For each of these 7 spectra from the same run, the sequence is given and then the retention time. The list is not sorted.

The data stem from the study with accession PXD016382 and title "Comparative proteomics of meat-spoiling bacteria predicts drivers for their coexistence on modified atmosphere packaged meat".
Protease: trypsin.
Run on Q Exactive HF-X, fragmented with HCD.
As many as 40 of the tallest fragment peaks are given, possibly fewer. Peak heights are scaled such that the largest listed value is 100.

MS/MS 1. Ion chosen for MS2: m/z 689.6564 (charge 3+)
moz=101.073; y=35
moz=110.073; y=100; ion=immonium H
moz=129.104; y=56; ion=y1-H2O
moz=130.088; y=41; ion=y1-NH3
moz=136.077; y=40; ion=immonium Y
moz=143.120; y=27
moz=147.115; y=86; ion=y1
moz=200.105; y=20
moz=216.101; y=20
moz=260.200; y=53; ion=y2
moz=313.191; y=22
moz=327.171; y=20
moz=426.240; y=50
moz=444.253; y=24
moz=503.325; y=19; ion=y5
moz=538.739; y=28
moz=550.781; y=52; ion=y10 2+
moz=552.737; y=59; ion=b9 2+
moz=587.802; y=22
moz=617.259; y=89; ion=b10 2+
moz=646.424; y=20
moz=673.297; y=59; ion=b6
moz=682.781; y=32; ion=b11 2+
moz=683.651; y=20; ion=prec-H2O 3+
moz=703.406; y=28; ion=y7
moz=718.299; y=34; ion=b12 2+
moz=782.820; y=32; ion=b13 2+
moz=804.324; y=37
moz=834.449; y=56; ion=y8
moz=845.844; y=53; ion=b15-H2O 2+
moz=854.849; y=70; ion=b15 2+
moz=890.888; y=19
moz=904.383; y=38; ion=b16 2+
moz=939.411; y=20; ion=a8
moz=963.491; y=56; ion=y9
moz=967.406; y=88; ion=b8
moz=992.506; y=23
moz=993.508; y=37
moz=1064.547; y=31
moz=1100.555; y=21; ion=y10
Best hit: TREGNDMYHEMAESGVLK
Probability: 99%
RT: 42.2 min

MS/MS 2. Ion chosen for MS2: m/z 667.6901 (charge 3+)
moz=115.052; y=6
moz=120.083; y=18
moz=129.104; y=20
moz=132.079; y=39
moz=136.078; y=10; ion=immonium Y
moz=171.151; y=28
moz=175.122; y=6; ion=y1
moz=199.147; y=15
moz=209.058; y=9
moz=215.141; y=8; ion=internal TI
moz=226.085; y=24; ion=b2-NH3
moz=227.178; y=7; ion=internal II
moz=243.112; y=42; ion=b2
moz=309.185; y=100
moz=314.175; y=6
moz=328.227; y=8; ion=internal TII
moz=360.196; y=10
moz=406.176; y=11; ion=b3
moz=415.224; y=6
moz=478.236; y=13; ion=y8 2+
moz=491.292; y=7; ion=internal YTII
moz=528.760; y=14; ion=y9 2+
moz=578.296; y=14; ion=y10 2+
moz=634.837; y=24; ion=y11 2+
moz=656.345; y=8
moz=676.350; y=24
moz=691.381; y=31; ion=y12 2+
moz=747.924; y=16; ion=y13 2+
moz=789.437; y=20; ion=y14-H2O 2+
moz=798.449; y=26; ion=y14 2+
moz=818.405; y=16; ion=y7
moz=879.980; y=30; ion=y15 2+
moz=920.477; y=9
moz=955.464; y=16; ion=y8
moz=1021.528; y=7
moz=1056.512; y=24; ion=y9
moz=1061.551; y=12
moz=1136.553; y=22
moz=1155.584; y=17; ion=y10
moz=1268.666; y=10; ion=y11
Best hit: NQYTIIIVTHNMQQAAR
Probability: 99%
RT: 48.3 min

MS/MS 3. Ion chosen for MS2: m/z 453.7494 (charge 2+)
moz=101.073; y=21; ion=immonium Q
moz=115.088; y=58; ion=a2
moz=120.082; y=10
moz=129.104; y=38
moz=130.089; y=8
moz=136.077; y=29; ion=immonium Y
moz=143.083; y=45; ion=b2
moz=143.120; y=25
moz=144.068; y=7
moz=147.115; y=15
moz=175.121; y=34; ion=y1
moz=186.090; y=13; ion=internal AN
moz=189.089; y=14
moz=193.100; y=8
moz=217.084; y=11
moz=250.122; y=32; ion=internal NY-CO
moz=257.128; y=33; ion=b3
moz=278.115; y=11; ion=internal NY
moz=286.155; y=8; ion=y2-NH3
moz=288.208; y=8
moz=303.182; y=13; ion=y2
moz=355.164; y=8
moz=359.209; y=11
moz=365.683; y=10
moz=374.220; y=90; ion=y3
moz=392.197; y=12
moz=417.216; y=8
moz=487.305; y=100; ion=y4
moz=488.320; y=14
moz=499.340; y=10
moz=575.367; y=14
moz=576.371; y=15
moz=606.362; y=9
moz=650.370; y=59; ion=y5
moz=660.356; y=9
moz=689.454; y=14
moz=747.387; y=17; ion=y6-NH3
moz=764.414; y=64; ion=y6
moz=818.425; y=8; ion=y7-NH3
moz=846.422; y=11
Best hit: AANYLAQR
Probability: 99%
RT: 30.7 min

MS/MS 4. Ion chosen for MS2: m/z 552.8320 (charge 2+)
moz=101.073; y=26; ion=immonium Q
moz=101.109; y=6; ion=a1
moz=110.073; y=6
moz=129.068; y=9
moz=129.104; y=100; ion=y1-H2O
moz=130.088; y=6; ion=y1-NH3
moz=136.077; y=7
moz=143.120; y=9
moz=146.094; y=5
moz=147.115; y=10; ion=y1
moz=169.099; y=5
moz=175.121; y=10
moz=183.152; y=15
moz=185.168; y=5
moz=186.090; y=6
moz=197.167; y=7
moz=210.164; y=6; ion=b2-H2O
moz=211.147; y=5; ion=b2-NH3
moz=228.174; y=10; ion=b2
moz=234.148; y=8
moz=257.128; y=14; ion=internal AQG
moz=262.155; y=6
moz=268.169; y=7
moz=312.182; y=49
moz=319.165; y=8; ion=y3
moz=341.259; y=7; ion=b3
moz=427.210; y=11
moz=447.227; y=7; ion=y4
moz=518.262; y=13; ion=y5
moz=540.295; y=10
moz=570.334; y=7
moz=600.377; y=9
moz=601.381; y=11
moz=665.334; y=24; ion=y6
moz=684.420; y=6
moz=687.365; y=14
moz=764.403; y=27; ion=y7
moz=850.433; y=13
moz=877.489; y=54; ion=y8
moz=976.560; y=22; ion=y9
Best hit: KVIVFAQGDK
Probability: 99%
RT: 34.2 min

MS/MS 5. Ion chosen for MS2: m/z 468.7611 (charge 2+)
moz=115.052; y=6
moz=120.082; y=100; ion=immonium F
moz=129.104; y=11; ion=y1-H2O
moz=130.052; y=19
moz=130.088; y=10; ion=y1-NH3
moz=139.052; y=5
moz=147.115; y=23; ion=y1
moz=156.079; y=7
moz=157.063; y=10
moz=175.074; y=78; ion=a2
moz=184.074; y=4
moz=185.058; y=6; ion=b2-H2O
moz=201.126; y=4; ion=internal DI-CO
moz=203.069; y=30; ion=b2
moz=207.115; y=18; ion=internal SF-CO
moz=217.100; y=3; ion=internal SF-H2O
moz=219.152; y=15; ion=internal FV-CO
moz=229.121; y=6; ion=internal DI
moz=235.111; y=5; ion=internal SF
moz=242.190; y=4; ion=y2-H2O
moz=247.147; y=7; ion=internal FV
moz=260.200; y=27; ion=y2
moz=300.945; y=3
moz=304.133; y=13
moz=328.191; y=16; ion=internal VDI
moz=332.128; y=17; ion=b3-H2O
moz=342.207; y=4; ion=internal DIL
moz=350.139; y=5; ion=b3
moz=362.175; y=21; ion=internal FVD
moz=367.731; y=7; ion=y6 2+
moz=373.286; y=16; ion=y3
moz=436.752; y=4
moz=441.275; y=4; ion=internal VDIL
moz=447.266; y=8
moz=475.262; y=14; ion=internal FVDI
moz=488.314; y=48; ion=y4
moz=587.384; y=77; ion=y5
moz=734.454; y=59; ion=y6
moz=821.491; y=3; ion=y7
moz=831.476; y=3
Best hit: DSFVDILK
Probability: 99%
RT: 55.1 min

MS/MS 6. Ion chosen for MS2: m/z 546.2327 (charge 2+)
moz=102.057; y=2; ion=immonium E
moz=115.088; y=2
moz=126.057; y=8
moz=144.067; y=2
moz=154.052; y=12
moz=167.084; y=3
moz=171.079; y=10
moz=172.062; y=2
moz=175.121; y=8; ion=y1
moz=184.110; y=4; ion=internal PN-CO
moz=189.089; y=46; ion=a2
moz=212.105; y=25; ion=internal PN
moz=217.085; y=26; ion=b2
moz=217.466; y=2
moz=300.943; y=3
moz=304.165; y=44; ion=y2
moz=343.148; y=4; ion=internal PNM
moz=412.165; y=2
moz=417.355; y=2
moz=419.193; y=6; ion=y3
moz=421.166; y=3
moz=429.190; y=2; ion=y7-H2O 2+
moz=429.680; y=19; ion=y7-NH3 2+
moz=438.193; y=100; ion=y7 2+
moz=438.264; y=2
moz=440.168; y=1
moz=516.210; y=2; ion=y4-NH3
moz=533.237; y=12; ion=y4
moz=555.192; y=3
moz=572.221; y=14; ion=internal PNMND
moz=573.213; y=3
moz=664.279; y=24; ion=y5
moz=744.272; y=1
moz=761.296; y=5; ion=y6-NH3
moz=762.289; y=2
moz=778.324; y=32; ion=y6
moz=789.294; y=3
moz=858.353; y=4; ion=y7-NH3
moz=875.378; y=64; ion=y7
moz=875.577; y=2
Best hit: SEPNMNDER
Probability: 99%
RT: 25.4 min

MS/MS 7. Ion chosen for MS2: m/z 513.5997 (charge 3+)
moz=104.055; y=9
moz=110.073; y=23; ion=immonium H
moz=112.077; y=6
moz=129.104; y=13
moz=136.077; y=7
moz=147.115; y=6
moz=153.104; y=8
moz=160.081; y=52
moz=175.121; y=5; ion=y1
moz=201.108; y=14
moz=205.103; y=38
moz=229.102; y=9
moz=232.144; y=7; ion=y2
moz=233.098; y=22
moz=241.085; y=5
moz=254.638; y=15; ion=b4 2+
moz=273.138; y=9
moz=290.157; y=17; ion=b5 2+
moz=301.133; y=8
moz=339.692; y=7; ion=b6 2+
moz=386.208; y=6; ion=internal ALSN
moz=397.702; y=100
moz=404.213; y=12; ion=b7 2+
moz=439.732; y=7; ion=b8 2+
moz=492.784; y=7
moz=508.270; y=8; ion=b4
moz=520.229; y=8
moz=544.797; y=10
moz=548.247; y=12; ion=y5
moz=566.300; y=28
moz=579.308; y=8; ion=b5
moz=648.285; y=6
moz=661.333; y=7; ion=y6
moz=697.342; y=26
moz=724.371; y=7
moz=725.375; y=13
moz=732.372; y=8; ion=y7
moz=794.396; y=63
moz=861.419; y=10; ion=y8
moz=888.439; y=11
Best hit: RVDHAVEALSNDGR
Probability: 99%
RT: 30.5 min